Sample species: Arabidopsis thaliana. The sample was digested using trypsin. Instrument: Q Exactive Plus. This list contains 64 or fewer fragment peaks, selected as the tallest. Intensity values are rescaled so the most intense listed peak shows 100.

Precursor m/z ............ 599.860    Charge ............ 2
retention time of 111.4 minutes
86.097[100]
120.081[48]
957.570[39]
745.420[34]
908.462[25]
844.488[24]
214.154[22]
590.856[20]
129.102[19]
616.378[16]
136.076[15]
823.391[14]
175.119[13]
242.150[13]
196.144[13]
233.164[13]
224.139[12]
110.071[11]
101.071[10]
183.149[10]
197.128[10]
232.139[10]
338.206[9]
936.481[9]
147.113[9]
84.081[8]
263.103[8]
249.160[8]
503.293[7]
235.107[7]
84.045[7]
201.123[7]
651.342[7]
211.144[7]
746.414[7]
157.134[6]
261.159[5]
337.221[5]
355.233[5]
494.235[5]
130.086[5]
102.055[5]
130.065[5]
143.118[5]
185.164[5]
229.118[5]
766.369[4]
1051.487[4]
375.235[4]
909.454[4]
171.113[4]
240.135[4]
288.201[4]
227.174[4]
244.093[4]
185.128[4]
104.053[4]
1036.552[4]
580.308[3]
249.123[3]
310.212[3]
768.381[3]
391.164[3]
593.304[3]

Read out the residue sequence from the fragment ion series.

The neutral mass of the precursor (m/z 599.860, 2+) is 1197.705 Da.

y series, reading in from the C-terminus, initial value water plus a proton (19.018):
y1 175.119: +156.101 = R
y2 288.201: +113.082 = L/I
y3 375.235: +87.034 = S
y4 503.293: +128.058 = Q
y5 616.378: +113.085 = L/I
y6 745.420: +129.042 = E
y7 844.488: +99.068 = V
y8 957.570: +113.082 = L/I
Last y ion to whole peptide (MH+): 241.14 = a gap (could be L/I + Q, in either order)

With a proton (1.007) as the starting point, the b ladder from the N-terminus reads:
b2 242.150: +241.143 = a gap (could be L/I + Q, in either order)
b3 355.233: +113.083 = L/I

What the steps support is [gap 241.143]LVELQSLR; they leave the rest open. L is written for L/I.

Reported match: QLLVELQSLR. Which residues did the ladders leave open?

241.143 = QL (calculated 241.143)
Whole peptide: calculated 1197.708 Da, measured 1197.705.

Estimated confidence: high, 99%
Assigned peaks: 84.05 immonium E-H2O; 86.10 immonium L/I; 101.07 a1; 102.06 immonium E; 175.12 y1; 201.12 SL internal; 214.15 a2; 224.14 b2-H2O; 227.17 LL internal; 229.12 VE internal; 242.15 b2; 288.20 y2; 337.22 b3-H2O; 338.21 b3-NH3; 355.23 b3; 375.24 y3; 503.29 y4; 590.86 precursor-H2O(2+); 616.38 y5; 745.42 y6; 844.49 y7; 957.57 y8
Further peaks fit a co-eluting peptide: IFENMQKPAFVFDGR (3+), giving 232.14 y2; 261.16 b2; 494.24 y4; 593.30 y5; 908.46 y8; 1036.55 y9